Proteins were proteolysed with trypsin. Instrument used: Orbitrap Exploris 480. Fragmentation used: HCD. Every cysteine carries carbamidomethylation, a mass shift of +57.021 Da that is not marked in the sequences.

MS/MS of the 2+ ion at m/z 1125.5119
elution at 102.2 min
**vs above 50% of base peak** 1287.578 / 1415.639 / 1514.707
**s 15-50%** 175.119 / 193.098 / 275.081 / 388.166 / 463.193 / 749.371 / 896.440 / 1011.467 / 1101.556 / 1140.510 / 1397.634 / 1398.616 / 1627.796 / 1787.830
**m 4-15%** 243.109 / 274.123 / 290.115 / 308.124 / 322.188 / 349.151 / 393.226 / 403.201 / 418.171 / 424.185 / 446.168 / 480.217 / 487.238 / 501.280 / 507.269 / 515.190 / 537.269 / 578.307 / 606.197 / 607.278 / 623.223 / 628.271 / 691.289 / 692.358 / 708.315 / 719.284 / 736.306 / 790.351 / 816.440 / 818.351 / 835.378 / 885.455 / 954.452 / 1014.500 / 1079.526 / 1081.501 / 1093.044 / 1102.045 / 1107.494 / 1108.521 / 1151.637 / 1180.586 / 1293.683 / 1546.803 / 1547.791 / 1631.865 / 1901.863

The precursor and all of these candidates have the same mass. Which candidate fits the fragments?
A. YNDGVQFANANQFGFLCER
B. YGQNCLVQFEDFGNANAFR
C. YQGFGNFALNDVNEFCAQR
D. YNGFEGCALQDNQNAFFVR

Select B (YGQNCLVQFEDFGNANAFR).

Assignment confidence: very high
What each peak is:
ion	m/z
y1+	175.12
a2+	193.10
int QN	243.11
int CL	274.12
int NC	275.08
y2+	322.19
b3+	349.15
int NCL	388.17
y3+	393.23
b4-NH3+	446.17
b4+	463.19
int NCLV	487.24
y4+	507.27
y5+	578.31
b5-NH3+	606.20
b5+	623.22
a6+	708.32
b6-NH3+	719.28
b6+	736.31
y7+	749.37
b7-NH3+	818.35
b7+	835.38
y8+	896.44
y9+	1011.47
y10+	1140.51
y11+	1287.58
y12-H2O+	1397.63
y12-NH3+	1398.62
y12+	1415.64
y13+	1514.71
y14+	1627.80
y15+	1787.83
y16+	1901.86